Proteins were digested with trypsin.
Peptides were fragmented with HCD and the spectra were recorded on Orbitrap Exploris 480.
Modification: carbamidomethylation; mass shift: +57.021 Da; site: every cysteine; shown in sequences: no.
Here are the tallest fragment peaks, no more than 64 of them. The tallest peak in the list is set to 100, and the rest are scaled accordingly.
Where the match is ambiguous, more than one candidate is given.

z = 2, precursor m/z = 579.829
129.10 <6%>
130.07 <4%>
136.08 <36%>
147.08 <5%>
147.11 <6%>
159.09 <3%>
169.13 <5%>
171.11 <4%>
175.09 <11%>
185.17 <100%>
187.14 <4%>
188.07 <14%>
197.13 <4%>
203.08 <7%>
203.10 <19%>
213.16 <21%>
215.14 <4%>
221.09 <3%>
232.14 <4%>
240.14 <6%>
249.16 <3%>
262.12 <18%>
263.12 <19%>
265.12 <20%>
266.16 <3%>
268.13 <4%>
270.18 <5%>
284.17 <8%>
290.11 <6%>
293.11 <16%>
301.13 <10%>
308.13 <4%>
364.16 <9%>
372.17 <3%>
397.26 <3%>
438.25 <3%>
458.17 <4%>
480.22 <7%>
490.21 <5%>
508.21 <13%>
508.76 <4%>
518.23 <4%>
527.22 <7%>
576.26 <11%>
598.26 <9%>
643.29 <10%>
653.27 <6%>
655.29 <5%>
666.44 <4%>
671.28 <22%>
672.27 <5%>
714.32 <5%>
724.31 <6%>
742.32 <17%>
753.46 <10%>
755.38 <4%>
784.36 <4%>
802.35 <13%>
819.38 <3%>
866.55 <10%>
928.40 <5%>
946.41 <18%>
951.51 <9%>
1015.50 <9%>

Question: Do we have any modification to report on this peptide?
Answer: No modification to report.

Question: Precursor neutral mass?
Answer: Take the m/z, subtract 1.00728, multiply what remains by 2, and you get 1157.643 Da.

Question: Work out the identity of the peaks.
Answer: y1 +K at 147.11, y2 +H at 284.17, y3 +L at 397.26, y6 +GVL at 666.44, y7 +S at 753.46, y8 +L at 866.55, b2 +YE at 293.11, y1-H2O at 129.10, y2-H2O at 266.16, a2 at 265.12, imm. Y at 136.08

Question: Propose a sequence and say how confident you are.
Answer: {"YELSGVLLHK": 0.99}